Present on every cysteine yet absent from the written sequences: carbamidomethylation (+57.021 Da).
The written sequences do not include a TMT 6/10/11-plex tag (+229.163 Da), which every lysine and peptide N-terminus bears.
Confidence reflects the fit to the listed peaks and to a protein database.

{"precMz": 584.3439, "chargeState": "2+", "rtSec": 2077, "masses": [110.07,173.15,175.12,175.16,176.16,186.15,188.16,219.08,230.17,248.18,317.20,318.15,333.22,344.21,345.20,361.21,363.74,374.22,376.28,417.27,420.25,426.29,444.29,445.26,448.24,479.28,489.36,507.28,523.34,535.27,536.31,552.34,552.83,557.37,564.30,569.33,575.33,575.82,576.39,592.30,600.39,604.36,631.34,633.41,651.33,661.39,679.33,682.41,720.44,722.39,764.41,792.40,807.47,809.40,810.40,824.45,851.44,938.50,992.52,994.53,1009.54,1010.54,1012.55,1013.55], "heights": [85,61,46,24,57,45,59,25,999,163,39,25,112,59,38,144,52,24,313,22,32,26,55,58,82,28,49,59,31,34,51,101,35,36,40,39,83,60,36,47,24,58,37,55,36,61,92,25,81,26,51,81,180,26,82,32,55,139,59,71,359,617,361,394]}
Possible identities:
- MSSGSLK [99%]
Mods: only the fixed ones; Molecular formula: C44[13C]8H92N10[15N]2O15S; Calculated mass: 1166.6735 Da; Explained intensity: 41%; Bond coverage: 6 of 6; Precursor neutral mass: 1166.673 Da; Specificity: one end was not made by the enzyme
Marked peaks: y1 (376.28), y2 (489.36), y3 (576.39), y4 (633.41), y5 (720.44), y6 (807.47), b1 (361.21), b2 (448.24), b3 (535.27), b4 (592.30), b5 (679.33), b6 (792.40), a1 (333.22), a2 (420.25), a3 (507.28), a4 (564.30), a5 (651.33), precursor-18^2 (575.33), precursor-17^2 (575.82), cleaved tag (230.17)

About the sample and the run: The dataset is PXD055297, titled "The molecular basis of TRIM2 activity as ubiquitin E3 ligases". Species listed for the study: Homo sapiens and Mus musculus. The sample: method: TMT isobaric labelling, high pH reversed-phase fractionation, nanoLC-MS/MS DDA; fraction: fraction 3. Proteins were cut into peptides with trypsin. Fragmentation type: HCD.